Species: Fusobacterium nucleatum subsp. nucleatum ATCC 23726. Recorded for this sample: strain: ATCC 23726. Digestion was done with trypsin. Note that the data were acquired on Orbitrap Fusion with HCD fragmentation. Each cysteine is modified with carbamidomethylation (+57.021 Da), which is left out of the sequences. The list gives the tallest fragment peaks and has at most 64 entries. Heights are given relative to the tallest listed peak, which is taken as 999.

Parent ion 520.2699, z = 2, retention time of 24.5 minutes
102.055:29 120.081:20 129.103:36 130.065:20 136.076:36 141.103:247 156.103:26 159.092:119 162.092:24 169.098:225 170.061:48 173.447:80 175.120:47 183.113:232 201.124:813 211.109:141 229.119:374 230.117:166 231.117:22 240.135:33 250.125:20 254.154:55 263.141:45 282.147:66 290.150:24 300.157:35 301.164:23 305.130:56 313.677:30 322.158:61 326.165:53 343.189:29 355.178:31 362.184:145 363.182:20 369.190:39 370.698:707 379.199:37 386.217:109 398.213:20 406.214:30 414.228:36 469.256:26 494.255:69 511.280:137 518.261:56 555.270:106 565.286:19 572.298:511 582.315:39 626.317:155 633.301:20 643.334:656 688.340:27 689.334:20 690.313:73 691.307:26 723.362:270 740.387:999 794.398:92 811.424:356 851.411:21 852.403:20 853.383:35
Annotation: a1 102.06 | int. AP-28 141.10 | imm W 159.09 | int. AP 169.10 | a2 201.12 | b2-18 211.11 | b2 229.12 | y2 230.12 | int. APA 240.14 | b3-18 282.15 | b3 300.16 | int. WR 343.19 | int. PAW 355.18 | y6-17(2+) 362.18 | y3-17 369.19 | y6(2+) 370.70 | b4-18 379.20 | y3 386.22 | y7(2+) 406.21 | int. AWR 414.23 | int. PAWR 511.28 | y4-17 555.27 | y4 572.30 | y5 643.33 | y6-17 723.36 | y6 740.39 | y7-17 794.40 | y7 811.42
Top hit: EVAPAWRPN (confidence 0.99)
Modified residues: none | Molecular formula: C47H70N14O13 | Calculated mass: 1038.5247 Da | Error: +0.5 ppm | Explained intensity: 80% | Species: Fusobacterium nucleatum | Measured neutral mass: 1038.525 Da | Peptide ends: one end was not made by the enzyme | Order taken from the database: E1-V2, P8-N9